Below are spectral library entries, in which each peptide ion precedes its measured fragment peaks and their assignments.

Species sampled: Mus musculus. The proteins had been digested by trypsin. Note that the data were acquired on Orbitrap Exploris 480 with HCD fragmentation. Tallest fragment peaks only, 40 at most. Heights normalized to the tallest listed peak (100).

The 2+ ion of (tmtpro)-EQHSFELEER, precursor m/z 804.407
158.0934 6 y1-NH3+
175.1202 39 y1+
230.1720 13
304.1637 37 y2+
393.7095 9
406.2647 9 a1+
433.2069 7 y3+
434.2599 20 b1+
522.7608 6 b6-H2O++
531.7664 20 b6++
546.2919 27 y4+
562.3195 18 b2+
588.3083 5 b7++
671.3855 6 a3+
699.3793 15 b3+
786.4152 8 b4+
795.4028 7 precursor-H2O++
795.9026 8 precursor-NH3++
822.4057 10 y6+
909.4382 16 y7+
1046.4979 22 y8+
1062.5270 12 b6+
1157.5328 9 y9-NH3+
1174.5566 22 y9+
1303.5986 6
1304.6616 7 b8+
1375.6401 6
1378.6449 14
1429.6517 9
1432.6554 7
1433.6597 14
1434.6644 20
1445.6764 9
1446.6742 38
1447.6742 49
1450.6840 71
1451.6866 86
1452.6906 100
1478.6754 7
1481.6932 6
Probability correct: 0.99

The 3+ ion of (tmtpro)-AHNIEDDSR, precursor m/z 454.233
120.0814 20
136.0765 23
145.0617 16
158.0935 16 y1-NH3+
175.1200 62 y1+
200.1407 10
226.1566 8
228.1472 10
234.9537 7
243.1635 16
245.1262 8 y2-NH3+
257.1607 29 b2++
262.1528 71 y2+
288.2048 17
294.9576 27
305.2159 19 whole tag
314.1822 22 b3++
341.2314 8
348.2589 10 a1+
376.2532 52 b1+
376.9032 100
377.1800 12 y3+
401.2162 19
420.2441 30
421.2243 9
426.3215 28
436.8589 18
451.3224 21
489.3028 9
492.2079 11 y4+
513.3149 19 b2+
564.2820 13
621.2515 33 y5+
621.3209 10
632.3038 8
643.3395 19
661.3517 8
734.3347 12 y6+
744.3206 7
848.3805 10 y7+
Probability correct: 0.99

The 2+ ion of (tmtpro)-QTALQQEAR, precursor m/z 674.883
123.0813 4
141.1030 5
158.0932 5 y1-NH3+
169.0981 7
175.1201 9 y1+
183.1501 16
211.1451 5
226.1200 4
229.1308 4 y2-NH3+
230.1716 10
243.1471 5
246.1578 14 y2+
248.1948 6
305.2162 7 whole tag
337.2056 100
388.2904 5
433.2749 14 b1+
451.3231 7
565.3660 7
605.3610 11 b3+
652.3995 8
666.3783 5
718.4471 7 b4+
723.4357 9
744.4053 6 y6+
794.4728 9
815.4408 6 y7+
845.4744 11
916.4894 9 y8+
1078.7170 5
1084.5583 4
1170.5868 5
1171.5972 7
1173.6075 4
1176.6163 7
1187.6240 29
1188.6191 40
1191.6318 17
1192.6370 23
1193.6371 41
Probability correct: 0.99

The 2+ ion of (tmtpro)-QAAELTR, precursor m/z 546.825
120.0815 4
158.0930 8 y1-NH3+
175.1199 38 y1+
223.1567 6
230.1716 4
233.1816 5
251.1519 4
259.1418 6 y2-NH3+
276.1685 4 y2+
305.2151 8 whole tag
346.2260 6
372.2256 3 y3-NH3+
388.2896 5
389.2525 14 y3+
406.2642 4
433.2754 11 b1+
434.2593 17
451.3224 7
504.3140 7 b2+
525.3305 7
575.3515 6 b3+
658.3550 5
660.3712 7 y6+
704.3938 21 b4+
729.3930 7
817.4779 6 b5+
842.4776 5
860.4636 4
888.5186 9
913.4860 4
914.4778 10
915.4789 11
917.4912 5
930.5050 21
931.5032 64
932.5018 100
937.5218 4
960.4939 3
961.4993 5
962.5059 5
Probability correct: 0.99

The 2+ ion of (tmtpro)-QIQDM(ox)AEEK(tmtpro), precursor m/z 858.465
173.1505 12
175.1199 33
230.1720 46
233.1815 18
248.1955 16
273.7654 12
276.2169 12
305.2160 35 whole tag
405.2815 12 a1+
433.2750 89 b1+
451.3223 49 y1+
518.3647 14 a2+
546.3603 34 b2+
562.3552 15 y2-H2O+
580.3671 19 y2+
632.3390 16
640.8268 11
646.4233 11 a3+
674.4183 28 b3+
709.4076 25 y3+
761.4514 17 a4+
780.4464 20 y4+
783.9423 13
789.4474 69 b4+
826.4650 100 precursor-CH4SO++
840.3895 12
863.4875 21 y5-CH4SO+
943.5246 20 b6-CH4SO+
1072.5658 22 b7-CH4SO+
1106.5723 24 y7-CH4SO+
1219.6588 20 y8-CH4SO+
1480.7816 13
1490.7931 37
1491.7872 40
1494.7991 29
1495.8043 48
1496.8076 54
1522.9755 12
1554.7900 17
1559.8004 13
Probability correct: 0.99